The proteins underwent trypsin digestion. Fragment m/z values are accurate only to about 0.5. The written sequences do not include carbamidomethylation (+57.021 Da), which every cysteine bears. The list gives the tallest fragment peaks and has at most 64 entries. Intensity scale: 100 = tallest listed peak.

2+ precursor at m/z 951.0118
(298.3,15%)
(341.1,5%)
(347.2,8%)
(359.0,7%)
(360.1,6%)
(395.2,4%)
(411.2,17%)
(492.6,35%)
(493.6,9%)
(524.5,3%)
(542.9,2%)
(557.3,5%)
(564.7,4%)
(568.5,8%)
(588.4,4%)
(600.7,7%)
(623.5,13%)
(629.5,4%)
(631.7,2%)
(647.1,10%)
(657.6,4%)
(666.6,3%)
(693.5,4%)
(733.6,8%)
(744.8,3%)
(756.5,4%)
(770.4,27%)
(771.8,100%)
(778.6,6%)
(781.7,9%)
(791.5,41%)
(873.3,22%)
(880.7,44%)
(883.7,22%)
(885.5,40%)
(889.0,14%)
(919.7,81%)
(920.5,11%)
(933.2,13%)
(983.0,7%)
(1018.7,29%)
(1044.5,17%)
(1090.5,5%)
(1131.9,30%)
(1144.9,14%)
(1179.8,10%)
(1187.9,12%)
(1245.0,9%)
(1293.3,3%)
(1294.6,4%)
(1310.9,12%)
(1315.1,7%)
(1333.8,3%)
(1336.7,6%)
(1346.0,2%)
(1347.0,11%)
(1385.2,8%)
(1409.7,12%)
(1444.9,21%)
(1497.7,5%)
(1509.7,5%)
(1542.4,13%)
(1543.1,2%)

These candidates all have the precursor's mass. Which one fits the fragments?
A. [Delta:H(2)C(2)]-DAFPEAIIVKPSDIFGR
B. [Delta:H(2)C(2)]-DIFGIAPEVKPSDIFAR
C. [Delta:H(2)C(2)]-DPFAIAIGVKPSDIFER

The answer is A. Looking at matched b and y ions, we get 16 for A, 3 for B and 6 for C.

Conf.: 85%
Ion assignments:
* 492.6 = y4
* 493.6 = y4 M+1
* 568.5 = b5-H2O
* 629.5 = a6
* 657.6 = b6
* 770.4 = b7
* 771.8 = y14^2
* 791.5 = y7
* 880.7 = y16^2
* 883.7 = b8
* 919.7 = y8
* 920.5 = y8 M+1
* 1018.7 = y9
* 1131.9 = y10
* 1179.8 = a11
* 1245.0 = y11
* 1409.7 = b13
* 1444.9 = y13